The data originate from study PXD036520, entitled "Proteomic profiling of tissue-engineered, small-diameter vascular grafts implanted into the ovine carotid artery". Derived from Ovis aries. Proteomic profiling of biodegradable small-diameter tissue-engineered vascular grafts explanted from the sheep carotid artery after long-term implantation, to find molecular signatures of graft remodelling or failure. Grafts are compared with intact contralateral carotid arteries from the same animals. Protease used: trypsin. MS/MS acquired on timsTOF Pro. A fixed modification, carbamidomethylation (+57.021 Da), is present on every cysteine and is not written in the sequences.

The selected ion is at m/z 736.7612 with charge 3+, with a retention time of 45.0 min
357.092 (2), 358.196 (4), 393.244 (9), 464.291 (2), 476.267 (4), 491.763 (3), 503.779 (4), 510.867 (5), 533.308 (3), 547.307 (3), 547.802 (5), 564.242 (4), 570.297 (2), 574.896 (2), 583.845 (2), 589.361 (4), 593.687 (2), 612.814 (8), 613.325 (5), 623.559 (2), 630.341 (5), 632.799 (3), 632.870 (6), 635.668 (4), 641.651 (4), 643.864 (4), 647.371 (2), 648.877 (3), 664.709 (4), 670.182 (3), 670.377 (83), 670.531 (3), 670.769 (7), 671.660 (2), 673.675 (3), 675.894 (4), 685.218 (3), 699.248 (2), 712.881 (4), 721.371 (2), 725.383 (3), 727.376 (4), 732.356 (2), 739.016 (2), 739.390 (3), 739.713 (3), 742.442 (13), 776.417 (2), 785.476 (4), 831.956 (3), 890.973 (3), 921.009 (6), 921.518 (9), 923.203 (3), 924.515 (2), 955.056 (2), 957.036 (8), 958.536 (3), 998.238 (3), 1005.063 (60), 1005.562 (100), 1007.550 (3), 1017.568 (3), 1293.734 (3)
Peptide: AKPALEDLRQGLMPVLESLK (confidence 0.90)
Molecular formula: C98H170N26O29S | Monoisotopic mass: 2207.2348 Da | Precursor mass error: +12.2 ppm | Intensity explained: 63% | Bond coverage: 6 of 19 | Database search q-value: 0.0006 | Taxon: Ovis aries | Neutral mass: 2207.262 Da
Interpreted peaks:
357.092 2 ?
358.196 4 ?
393.244 9 y7(2+)
464.291 2 b5-NH3
476.267 4 y4
491.763 3 ?
503.779 4 ?
510.867 5 ?
533.308 3 ?
547.307 3 ?
547.802 5 ?
564.242 4 ?
570.297 2 ?
574.896 2 ?
583.845 2 ?
589.361 4 y5
593.687 2 ?
612.814 8 ?
613.325 5 ?
623.559 2 ?
630.341 5 ?
632.799 3 ?
632.870 6 ?
635.668 4 ?
641.651 4 ?
643.864 4 ?
647.371 2 ?
648.877 3 ?
664.709 4 ?
670.182 3 ?
670.377 83 y18(3+)
670.531 3 ?
670.769 7 ?
671.660 2 ?
673.675 3 ?
675.894 4 ?
685.218 3 ?
699.248 2 ?
712.881 4 ?
721.371 2 ?
725.383 3 b7
727.376 4 ?
732.356 2 ?
739.016 2 ?
739.390 3 ?
739.713 3 ?
742.442 13 y13(2+)
776.417 2 ?
785.476 4 y7
831.956 3 ?
890.973 3 ?
921.009 6 y16(2+)
921.518 9 y16(2+) 13C
923.203 3 ?
924.515 2 ?
955.056 2 ?
957.036 8 ?
958.536 3 ?
998.238 3 ?
1005.063 60 y18(2+)
1005.562 100 y18(2+) 13C
1007.550 3 ?
1017.568 3 ?
1293.734 3 ?